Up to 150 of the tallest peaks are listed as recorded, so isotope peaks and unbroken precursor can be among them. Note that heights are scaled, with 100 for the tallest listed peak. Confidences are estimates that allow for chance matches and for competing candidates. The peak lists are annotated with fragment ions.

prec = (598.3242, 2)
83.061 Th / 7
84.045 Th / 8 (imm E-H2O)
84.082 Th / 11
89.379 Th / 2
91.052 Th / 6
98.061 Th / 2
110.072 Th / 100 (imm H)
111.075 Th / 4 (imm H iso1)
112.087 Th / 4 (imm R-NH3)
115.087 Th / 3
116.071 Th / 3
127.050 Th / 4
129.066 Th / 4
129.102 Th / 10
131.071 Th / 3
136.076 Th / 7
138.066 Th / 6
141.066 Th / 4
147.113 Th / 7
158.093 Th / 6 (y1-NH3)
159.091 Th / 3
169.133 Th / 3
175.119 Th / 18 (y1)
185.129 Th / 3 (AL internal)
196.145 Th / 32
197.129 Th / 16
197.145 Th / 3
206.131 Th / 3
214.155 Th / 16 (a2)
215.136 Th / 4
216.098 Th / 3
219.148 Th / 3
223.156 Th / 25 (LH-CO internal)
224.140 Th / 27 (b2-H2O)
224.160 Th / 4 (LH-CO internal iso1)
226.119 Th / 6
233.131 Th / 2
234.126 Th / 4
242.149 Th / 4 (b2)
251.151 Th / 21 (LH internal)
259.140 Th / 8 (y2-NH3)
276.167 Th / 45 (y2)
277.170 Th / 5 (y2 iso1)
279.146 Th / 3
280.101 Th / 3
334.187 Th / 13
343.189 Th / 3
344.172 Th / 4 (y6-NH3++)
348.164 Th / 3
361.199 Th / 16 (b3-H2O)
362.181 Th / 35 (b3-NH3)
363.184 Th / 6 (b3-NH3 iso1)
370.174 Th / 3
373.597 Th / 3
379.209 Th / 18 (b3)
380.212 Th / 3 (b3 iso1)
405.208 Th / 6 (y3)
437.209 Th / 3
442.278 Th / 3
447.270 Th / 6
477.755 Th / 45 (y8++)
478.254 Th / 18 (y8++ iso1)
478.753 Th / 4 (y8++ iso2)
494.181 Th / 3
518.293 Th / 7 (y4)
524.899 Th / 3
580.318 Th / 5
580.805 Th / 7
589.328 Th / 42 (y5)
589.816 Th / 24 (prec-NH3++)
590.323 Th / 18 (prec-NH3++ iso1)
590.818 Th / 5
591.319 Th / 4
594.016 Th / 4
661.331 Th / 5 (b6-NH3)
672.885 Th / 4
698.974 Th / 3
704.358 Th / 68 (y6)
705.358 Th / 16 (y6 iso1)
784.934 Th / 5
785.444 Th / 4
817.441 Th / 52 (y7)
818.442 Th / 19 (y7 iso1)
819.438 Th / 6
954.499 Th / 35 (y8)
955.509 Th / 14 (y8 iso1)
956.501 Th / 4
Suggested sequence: QLHIDALETR (99%)
Modified residues: none
Explained intensity: 74%
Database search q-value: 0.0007
Protein match: Sorting nexin-16 (Snx16, Q8C080)
Residues: 262-271
Observed mass: 1194.634 Da

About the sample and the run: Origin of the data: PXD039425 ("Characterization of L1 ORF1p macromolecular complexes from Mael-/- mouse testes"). Species of origin: Mus musculus. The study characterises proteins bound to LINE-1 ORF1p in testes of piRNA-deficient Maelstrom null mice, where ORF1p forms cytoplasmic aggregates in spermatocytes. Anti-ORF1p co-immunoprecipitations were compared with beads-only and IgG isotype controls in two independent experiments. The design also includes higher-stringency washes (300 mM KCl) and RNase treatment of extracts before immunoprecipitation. Conditions of this sample: strain: C57BL/6; material: testis extract; genotype: Mael knockout; time: 3 months of age; treatment: anti-ORF1p immunoprecipitation; extract: 300 mM KCl wash; rnase treatment: none. The protease used was trypsin. Setup: Q Exactive, HCD.